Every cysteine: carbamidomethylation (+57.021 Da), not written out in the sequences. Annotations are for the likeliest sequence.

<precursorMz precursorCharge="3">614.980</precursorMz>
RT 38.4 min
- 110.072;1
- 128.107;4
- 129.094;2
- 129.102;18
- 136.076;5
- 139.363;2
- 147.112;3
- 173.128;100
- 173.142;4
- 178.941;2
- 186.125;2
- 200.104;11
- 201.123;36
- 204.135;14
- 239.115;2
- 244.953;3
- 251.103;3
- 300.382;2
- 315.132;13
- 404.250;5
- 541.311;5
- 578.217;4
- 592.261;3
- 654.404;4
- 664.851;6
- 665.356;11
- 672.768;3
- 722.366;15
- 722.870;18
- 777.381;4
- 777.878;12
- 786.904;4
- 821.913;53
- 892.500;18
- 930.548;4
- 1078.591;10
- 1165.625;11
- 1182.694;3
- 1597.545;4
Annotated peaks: 173.128 = a2; 821.913 = y15++; 201.123 = b2; 892.500 = y8; 129.102 = y1-H2O; 722.870 = y13++ M+1; 722.366 = y13++; 204.135 = y2; 315.132 = int. AQN[Deamidated]; 777.878 = y14-NH3++; 200.104 = int. AQ; 1165.625 = y11; 1078.591 = y10; 664.851 = y12++; 541.311 = y5; 404.250 = y4; 136.076 = imm(Y); 777.381 = y14-H2O++; 147.112 = y1; 251.103 = int. YS; 239.115 = int. TH; 186.125 = y2-H2O; 110.072 = imm(H)
Proposed sequence: TVAQN[Deamidated]YSSVTHLHSIGK (0.98)
Chemical formula: C80H127N23O27 | Calculated monoisotopic mass: 1841.9272 Da | Bond coverage: 10 of 16 | From protein: Carboxypeptidase M (CPM, P14384) | Location: 34-50 | Species: Homo sapiens | Residues the ladder does not order: T1-V2, A3-Q4, S8-V9, T10-L12, S14-I15

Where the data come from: The sample was sourced from Homo sapiens. Enzyme: trypsin. Fragmentation technique: HCD.